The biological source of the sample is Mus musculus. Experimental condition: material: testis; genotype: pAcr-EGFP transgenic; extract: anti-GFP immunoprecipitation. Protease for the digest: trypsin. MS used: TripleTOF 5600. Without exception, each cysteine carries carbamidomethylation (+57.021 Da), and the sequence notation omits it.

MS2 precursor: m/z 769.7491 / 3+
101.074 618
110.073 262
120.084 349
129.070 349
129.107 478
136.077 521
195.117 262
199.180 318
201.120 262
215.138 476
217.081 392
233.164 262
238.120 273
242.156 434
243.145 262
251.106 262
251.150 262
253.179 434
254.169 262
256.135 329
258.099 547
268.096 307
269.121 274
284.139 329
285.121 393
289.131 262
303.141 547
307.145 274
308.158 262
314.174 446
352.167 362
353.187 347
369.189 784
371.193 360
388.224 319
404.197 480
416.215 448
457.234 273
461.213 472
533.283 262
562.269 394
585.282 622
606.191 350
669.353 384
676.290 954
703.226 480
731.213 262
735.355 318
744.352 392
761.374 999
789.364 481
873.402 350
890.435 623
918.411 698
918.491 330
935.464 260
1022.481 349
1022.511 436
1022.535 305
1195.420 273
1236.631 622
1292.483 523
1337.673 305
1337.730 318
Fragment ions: 735.355 -> y6, 935.464 -> y8, 1022.511 -> y9, 1236.631 -> y11, 1337.673 -> y12, 669.353 -> y12 2+, 416.215 -> b4, 285.121 -> b3-H2O
Ranked matches: {"SSQIIAELQTTISSLKEESSR": 0.90}
Modified residues: none | Molecular formula: C96H167N27O38 | Calculated monoisotopic mass: 2306.1965 Da | Matched intensity: 12% | Bond coverage: 6 of 20 | Protein: Centrosomal protein of 112 kDa (Cep112, Q5PR68) | Location: 816-836 | Measured neutral mass: 2306.225 Da | Order taken from the database: S1-I4, I5-Q9, T11-I12, S14-L15, K16-R21